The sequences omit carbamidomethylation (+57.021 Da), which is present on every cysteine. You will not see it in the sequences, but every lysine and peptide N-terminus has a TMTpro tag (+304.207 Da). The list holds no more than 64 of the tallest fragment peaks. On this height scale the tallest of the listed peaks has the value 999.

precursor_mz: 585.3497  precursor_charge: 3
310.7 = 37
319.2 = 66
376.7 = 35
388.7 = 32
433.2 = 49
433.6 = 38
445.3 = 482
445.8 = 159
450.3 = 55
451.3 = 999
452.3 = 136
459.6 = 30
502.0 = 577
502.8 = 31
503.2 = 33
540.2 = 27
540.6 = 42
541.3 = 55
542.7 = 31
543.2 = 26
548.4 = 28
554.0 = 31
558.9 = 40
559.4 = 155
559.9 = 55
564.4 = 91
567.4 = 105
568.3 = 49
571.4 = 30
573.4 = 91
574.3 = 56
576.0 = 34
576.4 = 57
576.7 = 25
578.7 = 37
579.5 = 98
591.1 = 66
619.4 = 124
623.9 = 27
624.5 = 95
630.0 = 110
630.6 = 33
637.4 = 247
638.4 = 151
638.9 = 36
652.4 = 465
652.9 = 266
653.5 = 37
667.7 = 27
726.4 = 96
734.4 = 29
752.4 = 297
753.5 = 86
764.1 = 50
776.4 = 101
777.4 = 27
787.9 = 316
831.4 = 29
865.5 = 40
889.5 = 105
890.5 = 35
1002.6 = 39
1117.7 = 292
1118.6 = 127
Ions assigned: 451.3 -> y_1, 502.0 -> b_7²⁺, 445.3 -> b_6²⁺, 652.4 -> b_9²⁺, 752.4 -> y_3, 1117.7 -> b_8, 637.4 -> y_2, 559.4 -> b_8²⁺, 452.3 -> y_1 13C, 1118.6 -> b_8 13C, 619.4 -> y_2-H2O, 889.5 -> b_6, 776.4 -> b_5, 579.5 -> prec-H2O³⁺, 753.5 -> y_3 13C, 319.2 -> y_2²⁺, 591.1 -> y_7²⁺, 865.5 -> y_4, 1002.6 -> b_7, 890.5 -> b_6 13C, 376.7 -> y_3²⁺, 388.7 -> b_5²⁺, 734.4 -> y_3-H2O, 777.4 -> b_5 13C
Call: GVISDILDWK, near certain
Chemical formula: C69[13C]14H134N14[15N]4O22
Calculated mass: 1753.0271 Da
Precursor mass error: +0.1 ppm
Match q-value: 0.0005
Protein's organism: Homo sapiens
Observed mass: 1753.027 Da
Order not shown by the fragments: G1-I3, S4-D5

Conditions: Derived from Homo sapiens. Conditions of this sample: material: cultured cells; mixed conditions: mesothelioma patient-derived cell lines 7T, 8T, 13T and healthy primary control cells. Digest: trypsin. The mass spectrometer used was Orbitrap Fusion Lumos, with CID as the fragmentation method. MS2 resolution: low (0.5 m/z tolerance).